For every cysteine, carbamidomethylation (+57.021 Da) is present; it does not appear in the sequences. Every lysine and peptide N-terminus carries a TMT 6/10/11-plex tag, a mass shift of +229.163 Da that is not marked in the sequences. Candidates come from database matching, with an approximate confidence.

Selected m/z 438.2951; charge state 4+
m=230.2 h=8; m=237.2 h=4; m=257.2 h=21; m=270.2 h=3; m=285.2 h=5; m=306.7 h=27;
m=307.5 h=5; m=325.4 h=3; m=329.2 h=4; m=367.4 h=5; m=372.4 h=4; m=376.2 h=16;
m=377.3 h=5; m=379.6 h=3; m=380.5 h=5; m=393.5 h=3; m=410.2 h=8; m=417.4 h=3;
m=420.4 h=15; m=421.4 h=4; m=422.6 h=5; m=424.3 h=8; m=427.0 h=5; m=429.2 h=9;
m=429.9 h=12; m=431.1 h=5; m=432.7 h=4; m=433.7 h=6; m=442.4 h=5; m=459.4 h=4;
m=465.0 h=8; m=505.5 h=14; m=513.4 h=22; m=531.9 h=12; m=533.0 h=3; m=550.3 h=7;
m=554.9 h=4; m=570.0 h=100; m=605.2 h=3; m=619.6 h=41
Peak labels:
570.0  b6(2+)
619.6  b7(2+)
306.7  y3(2+)
513.4  y2
257.2  y2(2+)
376.2  y1
505.5  b5(2+)
424.3  b2-18
442.4  b2
377.3  y1 isotope
329.2  b1
Proposed sequence: VIPLKEVHK - high
Modifications: only the fixed ones
Formula: C74[13C]12H147N16[15N]3O18
Theoretical neutral mass: 1749.1485 Da
Precursor error: +1.6 ppm
Share of listed intensity explained: 61%
Backbone bonds with an ion: 6 of 8
Protein: Pleckstrin homology domain-containing family A member 1 (PLEKHA1, Q9HB21)
Protein's organism: Homo sapiens
Residues whose order the peaks leave open: P3-K5

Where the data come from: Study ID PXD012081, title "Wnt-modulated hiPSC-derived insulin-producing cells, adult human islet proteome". Sample origin: Homo sapiens. The sample: run type: fraction series; material: hiPSC-derived pancreatic endocrine cells and adult pancreatic islets (mixed in TMT pool); extract: basic pH reversed-phase peptide fraction. The protein sample was treated with trypsin for digestion. Instrument: Orbitrap Fusion (fragmentation by CID). Fragment m/z values are accurate only to about 0.5.